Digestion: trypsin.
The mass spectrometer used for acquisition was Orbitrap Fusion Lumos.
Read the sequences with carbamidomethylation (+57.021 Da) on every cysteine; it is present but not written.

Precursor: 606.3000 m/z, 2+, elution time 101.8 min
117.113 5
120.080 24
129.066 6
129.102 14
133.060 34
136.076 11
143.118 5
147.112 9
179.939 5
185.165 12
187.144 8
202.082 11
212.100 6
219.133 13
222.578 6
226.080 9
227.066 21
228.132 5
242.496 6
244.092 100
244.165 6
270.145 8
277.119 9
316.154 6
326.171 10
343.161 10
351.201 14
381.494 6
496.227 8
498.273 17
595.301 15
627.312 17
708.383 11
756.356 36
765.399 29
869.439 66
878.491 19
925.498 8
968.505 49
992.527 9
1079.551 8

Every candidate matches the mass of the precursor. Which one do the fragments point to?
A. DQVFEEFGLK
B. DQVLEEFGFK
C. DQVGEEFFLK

B, sequence DQVLEEFGFK. Looking at matched b and y ions, we get 5 for A, 9 for B and 5 for C.

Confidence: secure
Fragment matches:
- y1, 147.112
- y3, 351.201
- y4, 498.273
- y5, 627.312
- y6, 756.356
- y7, 869.439
- y8, 968.505
- b2, 244.092
- b3, 343.161
- y1-H2O, 129.102
- y9-NH3, 1079.551
- b2-H2O, 226.080
- b2-NH3, 227.066
- internal-QV, 228.132
- internal-EF, 277.119
- immonium F, 120.080